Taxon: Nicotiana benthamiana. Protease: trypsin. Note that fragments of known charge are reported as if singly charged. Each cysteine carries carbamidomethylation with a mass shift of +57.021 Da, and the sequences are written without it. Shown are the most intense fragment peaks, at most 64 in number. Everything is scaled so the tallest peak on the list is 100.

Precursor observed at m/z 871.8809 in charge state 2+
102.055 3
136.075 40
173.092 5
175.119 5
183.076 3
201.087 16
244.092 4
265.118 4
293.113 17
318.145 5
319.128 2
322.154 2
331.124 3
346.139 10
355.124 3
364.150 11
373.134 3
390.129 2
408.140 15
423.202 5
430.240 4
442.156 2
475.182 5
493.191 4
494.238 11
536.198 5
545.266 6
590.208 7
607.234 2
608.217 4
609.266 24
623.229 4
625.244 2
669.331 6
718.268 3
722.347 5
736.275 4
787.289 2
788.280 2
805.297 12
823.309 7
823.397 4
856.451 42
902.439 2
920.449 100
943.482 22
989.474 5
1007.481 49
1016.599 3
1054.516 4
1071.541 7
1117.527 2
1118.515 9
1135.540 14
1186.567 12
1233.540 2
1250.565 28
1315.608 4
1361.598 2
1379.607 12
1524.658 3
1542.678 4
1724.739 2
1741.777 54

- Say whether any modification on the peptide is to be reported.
  Yes, record oxidation on M14.

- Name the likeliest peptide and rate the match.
  EAYEDQSPTIDATM(ox)R
Assignment confidence: firm

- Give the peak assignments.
  - 102.055: a1
- 136.075: immonium Y
- 173.092: a2
- 175.119: y1
- 183.076: b2-H2O
- 201.087: b2
- 244.092: internal DQ
- 265.118: internal YE-CO
- 293.113: internal YE
- 322.154: y2
- 331.124: internal DQS
- 346.139: b3-H2O
- 355.124: internal EDQ-H2O
- 364.150: b3
- 373.134: internal EDQ
- 390.129: internal YED-H2O
- 408.140: internal YED
- 423.202: y3
- 430.240: y4-CH4SO
- 475.182: b4-H2O
- 493.191: b4
- 494.238: y4
- 536.198: internal YEDQ
- 545.266: y5-CH4SO
- 590.208: b5-H2O
- 608.217: b5
- 609.266: y5
- 718.268: b6-H2O
- 722.347: y6
- 736.275: b6
- 805.297: b7-H2O
- 823.309: b7
- 823.397: y7
- 856.451: y8-CH4SO
- 902.439: y8-H2O
- 920.449: y8
- 943.482: y9-CH4SO
- 989.474: y9-H2O
- 1007.481: y9
- 1071.541: y10-CH4SO
- 1117.527: y10-H2O
- 1118.515: y10-NH3
- 1135.540: y10
- 1186.567: y11-CH4SO
- 1233.540: y11-NH3
- 1250.565: y11
- 1315.608: y12-CH4SO
- 1361.598: y12-H2O
- 1379.607: y12
- 1524.658: y13-H2O
- 1542.678: y13

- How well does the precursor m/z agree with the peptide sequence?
  By calculation the m/z is 871.8805, which means an error of +0.4 ppm.